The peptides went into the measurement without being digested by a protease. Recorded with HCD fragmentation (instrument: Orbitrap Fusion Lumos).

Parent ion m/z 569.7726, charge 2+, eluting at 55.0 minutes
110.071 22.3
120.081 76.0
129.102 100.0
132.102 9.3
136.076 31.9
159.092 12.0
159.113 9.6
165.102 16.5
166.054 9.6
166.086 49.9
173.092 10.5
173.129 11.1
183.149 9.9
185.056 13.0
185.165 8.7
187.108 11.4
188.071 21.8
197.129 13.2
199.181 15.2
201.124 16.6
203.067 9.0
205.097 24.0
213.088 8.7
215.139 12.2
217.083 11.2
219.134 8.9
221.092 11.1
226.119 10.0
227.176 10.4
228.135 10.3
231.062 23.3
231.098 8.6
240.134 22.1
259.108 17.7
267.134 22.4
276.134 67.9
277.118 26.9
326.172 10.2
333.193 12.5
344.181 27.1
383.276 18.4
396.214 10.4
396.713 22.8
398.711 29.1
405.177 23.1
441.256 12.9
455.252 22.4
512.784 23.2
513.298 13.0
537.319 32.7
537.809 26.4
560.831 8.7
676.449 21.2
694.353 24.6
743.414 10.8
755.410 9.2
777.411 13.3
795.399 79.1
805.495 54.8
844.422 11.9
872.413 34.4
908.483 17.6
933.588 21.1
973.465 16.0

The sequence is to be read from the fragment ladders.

The uncharged mass of the precursor at m/z 569.7726 (2+) is 1137.531 Da.

The y ions, taken from the C-terminus, build up from water plus a proton (19.018):
y1 166.086: +147.068 = F
y2 267.134: +101.048 = T
y? 694.353: +427.219 = a stretch of undetermined residues
y? 795.399: +101.046 = T
y? 908.483: +113.084 = L/I
MH+ exceeds the last y ion by 230.05, corresponding to perhaps D + D

From a start of one proton (1.007), the b ions read from the N-terminal end:
b2 231.062: +230.055 = perhaps D + D
b? 872.413: +641.351 = a stretch of undetermined residues
b? 973.465: +101.052 = T
From the last b ion up to MH+ less water: 147.06 = F

So far the sequence reads <gap 230.055>LT<gap 427.219>TF, with masses in place of the unread parts. L is written for L/I.

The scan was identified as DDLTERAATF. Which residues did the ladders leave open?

230.055 Da is DD, whose residues add up to 230.054.
427.219 Da is ERAA, whose residues add up to 427.218.
Calculated mass 1137.530 Da; observed 1137.531 Da.

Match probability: 0.99
Peak identities:
ion	m/z
Imm-F	120.08
y1	166.09
a2	203.07
b2	231.06
y2	267.13
int. LTE-H2O	326.17
int. LTE	344.18
y6	694.35
y7	795.40
a8	844.42
b8	872.41
y8	908.48
b9	973.47